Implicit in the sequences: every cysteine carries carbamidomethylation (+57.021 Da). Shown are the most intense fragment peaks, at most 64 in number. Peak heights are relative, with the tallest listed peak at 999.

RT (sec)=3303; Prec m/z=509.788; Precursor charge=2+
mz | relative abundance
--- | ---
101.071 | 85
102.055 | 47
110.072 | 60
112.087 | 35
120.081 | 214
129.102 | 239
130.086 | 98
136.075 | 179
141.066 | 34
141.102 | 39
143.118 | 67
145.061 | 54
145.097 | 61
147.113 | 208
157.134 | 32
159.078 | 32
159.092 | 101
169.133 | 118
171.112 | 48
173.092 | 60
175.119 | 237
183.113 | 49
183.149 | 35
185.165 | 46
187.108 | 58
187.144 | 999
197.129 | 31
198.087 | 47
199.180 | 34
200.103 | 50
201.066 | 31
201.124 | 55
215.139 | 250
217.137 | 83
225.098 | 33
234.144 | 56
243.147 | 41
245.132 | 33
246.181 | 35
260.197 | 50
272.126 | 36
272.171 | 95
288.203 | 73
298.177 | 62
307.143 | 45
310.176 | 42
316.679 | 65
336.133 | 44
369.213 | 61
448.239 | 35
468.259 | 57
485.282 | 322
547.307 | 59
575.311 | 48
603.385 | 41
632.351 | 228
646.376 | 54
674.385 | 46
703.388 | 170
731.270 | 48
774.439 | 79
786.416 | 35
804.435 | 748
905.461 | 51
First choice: TITAFPVNR (0.99)
Mods: none
Calculated monoisotopic mass: 1017.5607 Da
Matched intensity: 55%
Backbone bonds with an ion: 5 of 8
Organism: Marchantia polymorpha
Observed mass: 1017.561 Da
Ions assigned: 175.119: y1; 485.282: y4; 243.147: y4²⁺; 632.351: y5; 316.679: y5²⁺; 703.388: y6; 804.435: y7; 215.139: b2; 468.259: y4-NH3; 197.129: b2-H2O; 298.177: b3-H2O; 369.213: b4-H2O; 187.144: a2; 145.097: internal TA-CO; 173.092: internal TA; 112.087: immonium R-NH3; 120.081: immonium F

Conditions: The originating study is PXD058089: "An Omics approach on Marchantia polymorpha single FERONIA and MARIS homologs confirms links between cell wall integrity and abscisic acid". The sample was prepared from Marchantia polymorpha. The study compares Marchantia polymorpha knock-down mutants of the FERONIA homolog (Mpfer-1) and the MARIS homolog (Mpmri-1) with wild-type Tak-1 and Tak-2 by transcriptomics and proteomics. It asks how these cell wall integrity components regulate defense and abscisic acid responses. The sample: run type: fraction series; material: thallus with rhizoids; pooled conditions: Tak-1, Tak-2, Mpfer-1, Mpmri-1; extract: strong cation exchange fractionation; fraction: SCX fraction 7. Proteins were subjected to digestion with trypsin. Precursors were fragmented using HCD; instrument: Q Exactive Plus.